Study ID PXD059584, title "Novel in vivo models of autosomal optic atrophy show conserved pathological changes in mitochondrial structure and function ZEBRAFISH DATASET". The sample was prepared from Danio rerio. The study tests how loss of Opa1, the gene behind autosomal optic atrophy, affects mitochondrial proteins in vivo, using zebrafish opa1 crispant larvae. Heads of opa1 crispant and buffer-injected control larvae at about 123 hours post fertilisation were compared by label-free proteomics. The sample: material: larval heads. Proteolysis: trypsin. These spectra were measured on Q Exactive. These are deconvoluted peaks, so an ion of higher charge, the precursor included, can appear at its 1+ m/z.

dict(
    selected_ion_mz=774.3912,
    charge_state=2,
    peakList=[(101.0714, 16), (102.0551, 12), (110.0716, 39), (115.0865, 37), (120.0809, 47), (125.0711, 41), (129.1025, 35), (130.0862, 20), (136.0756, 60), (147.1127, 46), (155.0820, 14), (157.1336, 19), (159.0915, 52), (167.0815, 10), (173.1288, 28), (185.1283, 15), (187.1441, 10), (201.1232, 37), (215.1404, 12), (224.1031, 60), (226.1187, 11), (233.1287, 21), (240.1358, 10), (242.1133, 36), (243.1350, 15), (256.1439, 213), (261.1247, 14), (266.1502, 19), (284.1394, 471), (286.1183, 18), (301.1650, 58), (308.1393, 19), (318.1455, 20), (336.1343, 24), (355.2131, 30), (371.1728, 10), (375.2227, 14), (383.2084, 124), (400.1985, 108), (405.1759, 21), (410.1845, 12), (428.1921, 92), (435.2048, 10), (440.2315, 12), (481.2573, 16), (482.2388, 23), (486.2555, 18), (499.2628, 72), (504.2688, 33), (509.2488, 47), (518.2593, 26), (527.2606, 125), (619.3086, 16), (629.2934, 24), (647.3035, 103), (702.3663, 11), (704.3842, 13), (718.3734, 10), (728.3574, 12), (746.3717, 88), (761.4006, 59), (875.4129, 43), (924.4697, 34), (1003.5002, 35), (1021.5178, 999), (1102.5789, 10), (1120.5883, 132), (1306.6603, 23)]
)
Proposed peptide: GSPWVPYGSLEVEK [0.99]
Modifications: none; Calculated monoisotopic mass: 1546.7668 Da; Precursor mass error: +0.7 ppm; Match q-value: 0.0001; Taxon: Danio rerio; Measured neutral mass: 1546.768 Da
Peaks accounted for: 147.1127 = y(1) | 375.2227 = y(3) | 504.2688 = y(4) | 704.3842 = y(6) | 761.4006 = y(7) | 924.4697 = y(8) | 1021.5178 = y(9) | 1120.5883 = y(10) | 1306.6603 = y(11) | 702.3663 = y(12)²⁺ | 242.1133 = b(3) | 428.1921 = b(4) | 527.2606 = b(5) | 129.1025 = y(1)-H2O | 130.0862 = y(1)-NH3 | 486.2555 = y(4)-H2O | 1003.5002 = y(9)-H2O | 1102.5789 = y(10)-H2O | 224.1031 = b(3)-H2O | 410.1845 = b(4)-H2O | 509.2488 = b(5)-H2O | 400.1985 = a(4) | 499.2628 = a(5) | 173.1288 = int SL-CO | 201.1232 = int SL | 215.1404 = int LE-CO | 233.1287 = int PY-CO | 243.1350 = int LE | 256.1439 = int PW-CO | 261.1247 = int PY | 284.1394 = int PW | 318.1455 = int PYG | 371.1728 = int SPW | 383.2084 = int PWV | 405.1759 = int PYGS | 518.2593 = int PYGSL | 647.3035 = int PYGSLE | 102.0551 = immonium E | 136.0756 = immonium Y | 159.0915 = immonium W